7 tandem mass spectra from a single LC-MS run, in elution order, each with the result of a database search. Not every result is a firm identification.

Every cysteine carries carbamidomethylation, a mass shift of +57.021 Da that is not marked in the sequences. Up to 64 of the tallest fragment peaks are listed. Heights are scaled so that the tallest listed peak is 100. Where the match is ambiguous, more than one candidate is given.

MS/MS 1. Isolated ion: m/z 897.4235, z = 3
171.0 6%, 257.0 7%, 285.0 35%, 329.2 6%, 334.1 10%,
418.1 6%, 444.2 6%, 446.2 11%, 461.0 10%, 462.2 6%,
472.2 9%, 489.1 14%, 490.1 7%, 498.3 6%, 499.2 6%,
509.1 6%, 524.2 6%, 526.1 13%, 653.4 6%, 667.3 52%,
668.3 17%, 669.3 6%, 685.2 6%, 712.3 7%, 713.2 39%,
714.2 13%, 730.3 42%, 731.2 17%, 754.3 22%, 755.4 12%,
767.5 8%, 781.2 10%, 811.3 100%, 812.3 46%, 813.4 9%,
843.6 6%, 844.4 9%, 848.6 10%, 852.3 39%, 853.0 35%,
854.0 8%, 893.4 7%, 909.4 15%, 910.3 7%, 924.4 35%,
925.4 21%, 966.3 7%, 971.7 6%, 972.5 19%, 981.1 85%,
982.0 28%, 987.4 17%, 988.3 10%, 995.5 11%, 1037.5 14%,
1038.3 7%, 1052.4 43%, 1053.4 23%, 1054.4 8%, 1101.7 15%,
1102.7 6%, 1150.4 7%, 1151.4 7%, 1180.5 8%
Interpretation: GFP(+15.99)GNP(+15.99)GAP(+15.99)GSP(+15.99)GPAGQQGAIGSP(+15.99)GPAGPR (35%)
Labelled peaks:
m/z 329.2: y3
m/z 667.3: y7
m/z 334.1: y7(2+)
m/z 754.3: y8
m/z 811.3: y9
m/z 995.5: y11
m/z 498.3: y11(2+)
m/z 1052.4: y12
m/z 1180.5: y13
m/z 767.5: y17(2+)
m/z 852.3: y19(2+)
m/z 981.1: y22(2+)
m/z 1101.7: y25(2+)
m/z 489.1: b5
m/z 730.3: b8
m/z 987.4: b11
m/z 848.6: b19(2+)
m/z 472.2: b5-NH3
m/z 712.3: b8-H2O
m/z 713.2: b8-NH3
m/z 924.4: y10 or y21(2+)
m/z 668.3: y7 isotope
m/z 714.2: b8-NH3 isotope
m/z 731.2: b8 isotope
m/z 755.4: y8 isotope
m/z 812.3: y9 isotope
m/z 988.3: b11 isotope
m/z 1053.4: y12 isotope

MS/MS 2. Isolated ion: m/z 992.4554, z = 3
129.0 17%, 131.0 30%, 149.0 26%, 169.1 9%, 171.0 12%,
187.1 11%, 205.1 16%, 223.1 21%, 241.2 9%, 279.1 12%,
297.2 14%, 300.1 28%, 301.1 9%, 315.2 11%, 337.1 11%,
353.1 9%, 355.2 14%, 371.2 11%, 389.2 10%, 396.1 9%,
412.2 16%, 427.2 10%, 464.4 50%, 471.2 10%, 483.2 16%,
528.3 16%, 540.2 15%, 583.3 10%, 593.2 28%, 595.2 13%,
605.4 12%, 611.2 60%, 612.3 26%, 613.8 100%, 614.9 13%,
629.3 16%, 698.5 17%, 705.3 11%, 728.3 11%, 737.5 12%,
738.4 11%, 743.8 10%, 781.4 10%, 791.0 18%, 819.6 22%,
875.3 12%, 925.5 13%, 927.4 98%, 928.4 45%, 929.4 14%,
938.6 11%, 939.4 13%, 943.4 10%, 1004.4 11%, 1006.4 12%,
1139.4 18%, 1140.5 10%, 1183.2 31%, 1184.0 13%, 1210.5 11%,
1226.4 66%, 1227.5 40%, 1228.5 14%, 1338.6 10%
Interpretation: GP(+15.99)P(+15.99)GAAGAP(+15.99)GPQGFQGPAGEP(+15.99)GEP(+15.99)GQTGPAGAR (75%)
Labelled peaks:
m/z 471.2: y5
m/z 528.3: y6
m/z 629.3: y7
m/z 315.2: y7(2+)
m/z 927.4: y10
m/z 464.4: y10(2+)
m/z 1226.4: y13
m/z 613.8: y13(2+)
m/z 791.0: y17(2+)
m/z 819.6: y18(2+)
m/z 1183.2: y25(2+)
m/z 171.0: b2
m/z 412.2: b5
m/z 483.2: b6
m/z 540.2: b7
m/z 611.2: b8
m/z 781.4: b10
m/z 1006.4: b12
m/z 1210.5: b14
m/z 1338.6: b15
m/z 698.5: b16(2+)
m/z 593.2: b8-H2O
m/z 583.3: a8
m/z 928.4: y10 isotope
m/z 1227.5: y13 isotope

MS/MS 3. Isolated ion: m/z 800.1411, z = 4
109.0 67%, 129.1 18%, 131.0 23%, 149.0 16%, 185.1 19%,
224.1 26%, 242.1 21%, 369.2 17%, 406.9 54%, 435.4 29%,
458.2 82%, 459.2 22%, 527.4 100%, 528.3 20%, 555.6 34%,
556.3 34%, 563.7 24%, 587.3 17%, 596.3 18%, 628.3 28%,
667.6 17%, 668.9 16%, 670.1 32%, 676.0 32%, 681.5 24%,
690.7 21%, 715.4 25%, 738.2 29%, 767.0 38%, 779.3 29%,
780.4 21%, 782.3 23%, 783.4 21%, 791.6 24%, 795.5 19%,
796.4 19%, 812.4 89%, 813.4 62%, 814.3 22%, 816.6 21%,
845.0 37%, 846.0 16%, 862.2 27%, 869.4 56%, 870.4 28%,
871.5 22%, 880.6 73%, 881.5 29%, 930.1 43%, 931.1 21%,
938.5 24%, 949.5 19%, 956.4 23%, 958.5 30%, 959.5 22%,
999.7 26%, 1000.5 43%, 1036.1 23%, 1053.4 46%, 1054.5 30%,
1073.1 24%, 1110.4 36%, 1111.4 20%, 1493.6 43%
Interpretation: GPSGPP(+15.99)GPDGNKGEP(+15.99)GVVGAVGTAGPSGPSGLPGER (30%)
Labelled peaks:
m/z 458.2: y4
m/z 628.3: y6
m/z 715.4: y7
m/z 812.4: y8
m/z 406.9: y8(2+)
m/z 869.4: y9
m/z 435.4: y9(2+)
m/z 956.4: y10
m/z 1053.4: y11
m/z 527.4: y11(2+)
m/z 1110.4: y12
m/z 555.6: y12(2+)
m/z 242.1: b3
m/z 767.0: b17(2+)
m/z 816.6: b18(2+)
m/z 845.0: b19(2+)
m/z 880.6: b20(2+)
m/z 930.1: b21(2+)
m/z 958.5: b22(2+)
m/z 1073.1: b25(2+)
m/z 938.5: y10-H2O
m/z 224.1: b3-H2O
m/z 949.5: b11 or b22-H2O(2+)
m/z 459.2: y4 isotope
m/z 870.4: y9 isotope
m/z 1054.5: y11 isotope
m/z 1111.4: y12 isotope

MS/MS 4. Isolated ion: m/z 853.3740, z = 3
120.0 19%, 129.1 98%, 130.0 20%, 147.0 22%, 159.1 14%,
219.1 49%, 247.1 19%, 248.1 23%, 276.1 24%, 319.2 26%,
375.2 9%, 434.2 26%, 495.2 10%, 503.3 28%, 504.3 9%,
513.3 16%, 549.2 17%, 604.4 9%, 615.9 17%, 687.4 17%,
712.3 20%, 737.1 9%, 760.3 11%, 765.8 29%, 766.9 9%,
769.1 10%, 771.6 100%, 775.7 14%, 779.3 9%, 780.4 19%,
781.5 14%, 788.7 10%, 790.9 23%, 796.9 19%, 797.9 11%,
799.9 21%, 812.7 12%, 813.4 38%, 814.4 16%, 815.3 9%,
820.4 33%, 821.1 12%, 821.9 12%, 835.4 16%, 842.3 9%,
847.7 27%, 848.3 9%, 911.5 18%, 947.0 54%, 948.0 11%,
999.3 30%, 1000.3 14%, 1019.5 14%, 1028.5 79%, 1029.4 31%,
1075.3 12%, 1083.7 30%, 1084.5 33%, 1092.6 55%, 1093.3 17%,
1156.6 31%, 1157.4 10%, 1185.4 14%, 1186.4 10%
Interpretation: VFKQYANDNGVDGEWTYDDATK + a sodium ion in place of a proton (+21.982 Da) (site open) (90%)
Labelled peaks:
m/z 147.0: y1
m/z 248.1: y2
m/z 319.2: y3
m/z 434.2: y4
m/z 549.2: y5
m/z 712.3: y6
m/z 813.4: y7
m/z 999.3: y8
m/z 1185.4: y10
m/z 911.5: y16(2+)
m/z 947.0: y17(2+)
m/z 1028.5: y18(2+)
m/z 1092.6: y19(2+)
m/z 1156.6: y20(2+)
m/z 820.4: y21(3+)
m/z 247.1: b2
m/z 375.2: b3
m/z 503.3: b4
m/z 687.4: b12(2+)
m/z 780.4: b14(2+)
m/z 129.1: y1-H2O
m/z 1019.5: y18-H2O(2+)
m/z 1084.5: b9-H2O
m/z 219.1: a2
m/z 771.6: y20(3+) or b14-H2O(2+)
m/z 120.0: Imm-F
m/z 159.1: Imm-W
m/z 504.3: b4 isotope
m/z 814.4: y7 isotope
m/z 1000.3: y8 isotope
m/z 1186.4: y10 isotope

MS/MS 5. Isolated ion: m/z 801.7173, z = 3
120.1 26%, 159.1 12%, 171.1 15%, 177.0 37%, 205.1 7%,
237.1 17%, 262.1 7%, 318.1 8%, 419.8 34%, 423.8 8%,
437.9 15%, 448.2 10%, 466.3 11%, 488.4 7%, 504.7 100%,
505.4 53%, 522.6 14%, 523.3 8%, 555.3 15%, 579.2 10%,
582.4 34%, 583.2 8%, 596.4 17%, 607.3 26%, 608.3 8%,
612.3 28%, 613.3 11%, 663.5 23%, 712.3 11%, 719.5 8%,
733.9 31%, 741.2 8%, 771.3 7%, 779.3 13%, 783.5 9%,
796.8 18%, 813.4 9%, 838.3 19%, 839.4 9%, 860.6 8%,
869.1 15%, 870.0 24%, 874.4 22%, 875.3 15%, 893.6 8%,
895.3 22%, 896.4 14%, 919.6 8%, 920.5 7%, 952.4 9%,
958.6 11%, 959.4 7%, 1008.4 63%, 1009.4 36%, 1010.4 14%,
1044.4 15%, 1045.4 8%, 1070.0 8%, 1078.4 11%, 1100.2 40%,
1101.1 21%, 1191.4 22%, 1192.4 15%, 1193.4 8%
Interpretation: GFP(+15.99)GLEGHPGLP(+15.99)GFP(+15.99)GPEGP(+15.99)P(+15.99)GPR (35%) or GFP(+15.99)GLEGHPGLP(+15.99)GFP(+15.99)GPEGPP(+15.99)GP(+15.99)R (35%)
Labelled peaks (first sequence):
m/z 555.3: y5
m/z 612.3: y6
m/z 741.2: y7
m/z 838.3: y8
m/z 419.8: y8(2+)
m/z 895.3: y9
m/z 448.2: y9(2+)
m/z 1008.4: y10
m/z 504.7: y10(2+)
m/z 607.3: y12(2+)
m/z 663.5: y13(2+)
m/z 796.8: y16(2+)
m/z 958.6: y19(2+)
m/z 1100.2: y22(2+)
m/z 733.9: y22(3+)
m/z 205.1: b2
m/z 318.1: b3
m/z 488.4: b5
m/z 1078.4: b11
m/z 1191.4: b12
m/z 783.5: b16(2+)
m/z 177.0: a2
m/z 596.4: b12(2+) or y18(3+)
m/z 120.1: Imm-F
m/z 613.3: y6 isotope
m/z 839.4: y8 isotope
m/z 1009.4: y10 isotope
m/z 1192.4: b12 isotope

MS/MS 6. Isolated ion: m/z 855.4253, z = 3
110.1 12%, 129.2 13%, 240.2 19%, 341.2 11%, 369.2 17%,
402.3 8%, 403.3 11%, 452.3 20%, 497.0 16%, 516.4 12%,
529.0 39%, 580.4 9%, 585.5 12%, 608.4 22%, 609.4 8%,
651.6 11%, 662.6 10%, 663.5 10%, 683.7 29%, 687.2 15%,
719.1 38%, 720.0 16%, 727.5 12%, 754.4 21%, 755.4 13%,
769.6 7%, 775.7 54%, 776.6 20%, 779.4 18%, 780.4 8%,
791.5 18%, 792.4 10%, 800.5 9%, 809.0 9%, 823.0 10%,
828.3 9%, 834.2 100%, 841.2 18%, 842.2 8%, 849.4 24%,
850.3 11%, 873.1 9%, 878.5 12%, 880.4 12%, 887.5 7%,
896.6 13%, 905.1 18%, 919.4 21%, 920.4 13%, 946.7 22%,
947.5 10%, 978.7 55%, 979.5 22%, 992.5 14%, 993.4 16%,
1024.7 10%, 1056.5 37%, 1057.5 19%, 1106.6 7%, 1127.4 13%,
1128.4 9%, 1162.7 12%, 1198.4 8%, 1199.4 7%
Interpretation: unassigned

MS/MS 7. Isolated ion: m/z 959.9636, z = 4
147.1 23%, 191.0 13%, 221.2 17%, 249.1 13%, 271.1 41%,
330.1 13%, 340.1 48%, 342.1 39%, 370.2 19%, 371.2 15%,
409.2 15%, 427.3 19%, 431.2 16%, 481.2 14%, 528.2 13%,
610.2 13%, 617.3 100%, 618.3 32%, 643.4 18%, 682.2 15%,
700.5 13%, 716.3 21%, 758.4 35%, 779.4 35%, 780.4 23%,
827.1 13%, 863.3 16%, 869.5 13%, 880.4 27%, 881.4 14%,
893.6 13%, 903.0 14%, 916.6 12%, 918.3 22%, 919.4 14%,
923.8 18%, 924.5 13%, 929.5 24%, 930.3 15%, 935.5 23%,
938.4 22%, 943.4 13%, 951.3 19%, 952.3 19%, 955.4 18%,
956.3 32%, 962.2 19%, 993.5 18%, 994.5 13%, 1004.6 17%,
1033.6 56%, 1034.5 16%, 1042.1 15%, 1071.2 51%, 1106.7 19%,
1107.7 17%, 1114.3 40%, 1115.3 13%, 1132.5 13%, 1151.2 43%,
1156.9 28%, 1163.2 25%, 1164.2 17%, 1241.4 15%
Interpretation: VGNVQELSELSEQVLETLHDAM(+15.99)HETLCPGVTDAAK (35%)
Labelled peaks:
m/z 147.1: y1
m/z 758.4: y8
m/z 918.3: y9
m/z 1132.5: y11
m/z 1042.1: y19(2+)
m/z 1106.7: y20(2+)
m/z 1163.2: y21(2+)
m/z 1071.2: y29(3+)
m/z 1114.3: y30(3+)
m/z 271.1: b3
m/z 370.2: b4
m/z 956.3: b9
m/z 481.2: b5-NH3
m/z 938.4: b9-H2O
m/z 342.1: a4
m/z 643.4: y7-H2O or b12(2+)
m/z 919.4: y9 isotope

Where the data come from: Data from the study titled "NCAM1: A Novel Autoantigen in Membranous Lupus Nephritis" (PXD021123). Taxon: Homo sapiens. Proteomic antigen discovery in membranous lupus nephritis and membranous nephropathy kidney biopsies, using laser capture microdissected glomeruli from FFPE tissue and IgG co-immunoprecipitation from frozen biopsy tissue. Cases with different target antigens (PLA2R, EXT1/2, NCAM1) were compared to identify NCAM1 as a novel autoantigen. Sample conditions: material: frozen kidney biopsy tissue; extract: IgG co-immunoprecipitation (protein G beads). enzyme=trypsin. Peptides were fragmented with HCD and the spectra were recorded on Orbitrap Fusion Lumos. The fragment scans are low resolution (about ±0.5 m/z).